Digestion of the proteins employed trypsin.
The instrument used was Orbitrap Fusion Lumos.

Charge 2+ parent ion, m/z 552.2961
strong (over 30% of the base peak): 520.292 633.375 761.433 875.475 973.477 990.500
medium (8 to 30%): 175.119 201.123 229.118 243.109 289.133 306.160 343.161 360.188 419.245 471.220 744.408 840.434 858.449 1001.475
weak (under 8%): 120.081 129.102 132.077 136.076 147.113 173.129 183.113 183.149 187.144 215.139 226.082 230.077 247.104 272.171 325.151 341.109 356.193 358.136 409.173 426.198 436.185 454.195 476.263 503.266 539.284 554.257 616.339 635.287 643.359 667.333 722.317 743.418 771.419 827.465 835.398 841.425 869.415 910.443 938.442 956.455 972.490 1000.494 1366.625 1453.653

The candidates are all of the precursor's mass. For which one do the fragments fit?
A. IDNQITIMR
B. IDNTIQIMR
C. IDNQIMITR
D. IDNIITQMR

Option A, IDNQITIMR. The matched b and y ions number 11 for A, 8 for B, 9 for C and 7 for D.

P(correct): 0.99
Peak annotations: 175.119 -> y_1, 187.144 -> int(IT-CO), 201.123 -> a_2, 215.139 -> int(IT), 229.118 -> b_2, 230.077 -> int(DN), 243.109 -> int(NQ), 289.133 -> y_2-NH3, 306.160 -> y_2, 325.151 -> b_3-H2O, 343.161 -> b_3, 356.193 -> int(NQI), 358.136 -> int(DNQ), 419.245 -> y_3, 454.195 -> b_4-NH3, 471.220 -> b_4, 503.266 -> y_4-NH3, 520.292 -> y_4, 633.375 -> y_5, 743.418 -> y_6-H2O, 744.408 -> y_6-NH3, 761.433 -> y_6, 858.449 -> y_7-NH3, 875.475 -> y_7, 972.490 -> y_8-H2O, 973.477 -> y_8-NH3, 990.500 -> y_8